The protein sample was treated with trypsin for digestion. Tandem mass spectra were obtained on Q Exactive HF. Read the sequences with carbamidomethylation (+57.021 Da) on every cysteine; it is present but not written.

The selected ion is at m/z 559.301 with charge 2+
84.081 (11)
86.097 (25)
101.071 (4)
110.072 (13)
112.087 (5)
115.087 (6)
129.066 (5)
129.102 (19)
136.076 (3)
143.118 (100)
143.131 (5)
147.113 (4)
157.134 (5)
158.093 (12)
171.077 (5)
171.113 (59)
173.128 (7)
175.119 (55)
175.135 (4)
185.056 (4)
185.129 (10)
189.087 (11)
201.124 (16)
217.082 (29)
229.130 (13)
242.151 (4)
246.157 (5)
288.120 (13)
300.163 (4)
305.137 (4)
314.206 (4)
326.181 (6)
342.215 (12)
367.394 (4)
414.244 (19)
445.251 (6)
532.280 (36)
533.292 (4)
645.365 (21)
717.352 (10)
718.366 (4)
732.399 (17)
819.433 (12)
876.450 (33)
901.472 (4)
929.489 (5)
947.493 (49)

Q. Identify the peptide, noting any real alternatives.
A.
  AVAGSSLSQAAR | 99%

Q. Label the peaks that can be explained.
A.
imm. L/I	86.10
imm. Q	101.07
imm. R-NH3	112.09
int AG	129.07
a2	143.12
y1-NH3	158.09
b2	171.11
int SL-CO	173.13
y1	175.12
int SL	201.12
y2-NH3	229.13
b3	242.15
y2	246.16
y3-NH3	300.16
y4	445.25
y5	532.28
y6	645.37
y7	732.40
y8	819.43
y9	876.45
y10-H2O	929.49
y10	947.49

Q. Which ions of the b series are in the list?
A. b2 and b3.

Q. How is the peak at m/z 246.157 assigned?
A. Ion y2 is the peak at m/z 246.157: the last 2 residues (AR), charge 1+.

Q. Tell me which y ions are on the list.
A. y1, y2, y4, y5, y6, y7, y8, y9 and y10.